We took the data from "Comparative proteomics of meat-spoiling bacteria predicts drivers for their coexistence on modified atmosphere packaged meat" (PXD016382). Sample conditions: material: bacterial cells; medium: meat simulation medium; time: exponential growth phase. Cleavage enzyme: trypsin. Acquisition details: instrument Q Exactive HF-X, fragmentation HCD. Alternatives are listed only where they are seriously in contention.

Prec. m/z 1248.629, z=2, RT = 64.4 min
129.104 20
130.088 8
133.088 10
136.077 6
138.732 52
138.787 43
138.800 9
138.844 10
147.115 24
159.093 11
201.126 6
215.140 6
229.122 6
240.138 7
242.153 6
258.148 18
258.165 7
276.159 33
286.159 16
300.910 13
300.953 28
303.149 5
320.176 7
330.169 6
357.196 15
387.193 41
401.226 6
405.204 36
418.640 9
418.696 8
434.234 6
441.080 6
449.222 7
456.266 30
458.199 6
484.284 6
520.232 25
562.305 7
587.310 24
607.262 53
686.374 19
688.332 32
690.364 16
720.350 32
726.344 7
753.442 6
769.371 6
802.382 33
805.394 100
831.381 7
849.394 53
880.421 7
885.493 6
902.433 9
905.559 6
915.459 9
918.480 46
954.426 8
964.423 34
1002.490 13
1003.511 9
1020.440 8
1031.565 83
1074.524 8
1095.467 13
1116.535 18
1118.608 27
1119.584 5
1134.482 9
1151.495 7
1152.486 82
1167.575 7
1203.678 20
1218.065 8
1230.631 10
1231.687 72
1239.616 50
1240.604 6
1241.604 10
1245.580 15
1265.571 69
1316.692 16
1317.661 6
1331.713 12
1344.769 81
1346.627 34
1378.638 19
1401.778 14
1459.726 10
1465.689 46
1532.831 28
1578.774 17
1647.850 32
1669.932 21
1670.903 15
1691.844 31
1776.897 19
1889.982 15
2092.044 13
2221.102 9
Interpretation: YRELQDIISILGMDELSDEEK - near certain
Elemental formula: C107H174N26O40S; Theoretical neutral mass: 2495.2101 Da; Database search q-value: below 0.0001
Fragment ions: y1-H2O+ at 129.104, y1-NH3+ at 130.088, imm(Y) at 136.077, y1+ at 147.115, internal IS at 201.126, internal DI at 229.122, internal LQ at 242.153, y2-H2O+ at 258.148, y2+ at 276.159, b2-NH3+ at 303.149, b2+ at 320.176, internal ELS at 330.169, y3-H2O+ at 387.193, y3+ at 405.204, b3+ at 449.222, y4+ at 520.232, b4+ at 562.305, y5+ at 607.262, b5+ at 690.364, y6+ at 720.350, b6+ at 805.394, y7-H2O+ at 831.381, y7+ at 849.394, b7+ at 918.480, y8+ at 964.423, b8+ at 1031.565, y9+ at 1095.467, b9+ at 1118.608, y10-H2O+ at 1134.482, y10+ at 1152.486, b10+ at 1231.687, precursor-H2O++ at 1239.616, y11+ at 1265.571, b11+ at 1344.769, b12+ at 1401.778, y13+ at 1465.689, b13+ at 1532.831, y14+ at 1578.774, b14+ at 1647.850, b15+ at 1776.897, b16+ at 1889.982, b18+ at 2092.044, b19+ at 2221.102